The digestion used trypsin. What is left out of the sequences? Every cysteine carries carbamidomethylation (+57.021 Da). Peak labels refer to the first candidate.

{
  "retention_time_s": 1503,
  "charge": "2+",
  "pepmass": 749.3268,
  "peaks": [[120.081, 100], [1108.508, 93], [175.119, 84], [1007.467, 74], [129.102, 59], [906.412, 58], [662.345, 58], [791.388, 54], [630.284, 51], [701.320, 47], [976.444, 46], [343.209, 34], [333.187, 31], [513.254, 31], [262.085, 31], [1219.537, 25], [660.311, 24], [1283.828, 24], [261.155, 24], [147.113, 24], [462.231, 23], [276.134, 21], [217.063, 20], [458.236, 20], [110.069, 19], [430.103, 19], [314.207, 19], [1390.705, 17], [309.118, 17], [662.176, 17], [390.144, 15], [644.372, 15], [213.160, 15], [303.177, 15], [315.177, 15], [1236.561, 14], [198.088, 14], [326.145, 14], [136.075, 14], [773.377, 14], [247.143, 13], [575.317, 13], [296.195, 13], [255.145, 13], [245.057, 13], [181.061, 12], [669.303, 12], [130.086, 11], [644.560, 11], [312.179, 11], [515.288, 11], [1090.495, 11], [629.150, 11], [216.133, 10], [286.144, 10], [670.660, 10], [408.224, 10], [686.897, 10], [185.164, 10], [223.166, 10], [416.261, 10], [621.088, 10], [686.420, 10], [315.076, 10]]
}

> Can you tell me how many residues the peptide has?
13 residues in total.

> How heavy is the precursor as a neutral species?
The m/z less the proton mass (1.00728), all multiplied by 2, is 1496.639 Da.

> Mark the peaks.
175.119 is y(1) +R, 333.187 is y(3) +AS, 462.231 is y(4) +E, 575.317 is y(5) +L, 662.345 is y(6) +S, 791.388 is y(7) +E, 906.412 is y(8) +D, 1007.467 is y(9) +T, 1108.508 is y(10) +T, 1236.561 is y(11) +Q, 262.085 is b(2) +M[Oxidation]N, 390.144 is b(3) +Q, 315.177 is y(3)-H2O, 773.377 is y(7)-H2O, 1090.495 is y(10)-H2O, 1219.537 is y(11)-NH3, 198.088 is b(2)-CH4SO, 245.057 is b(2)-NH3, 326.145 is b(3)-CH4SO

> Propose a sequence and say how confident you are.
M[Oxidation]NQTTDESLEASR - 0.99

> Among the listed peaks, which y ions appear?
y1, y3, y4, y5, y6, y7, y8, y9, y10 and y11.

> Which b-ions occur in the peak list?
b2 and b3.

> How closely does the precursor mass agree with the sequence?
Against the calculated m/z of 749.3279, the error is -1.5 ppm.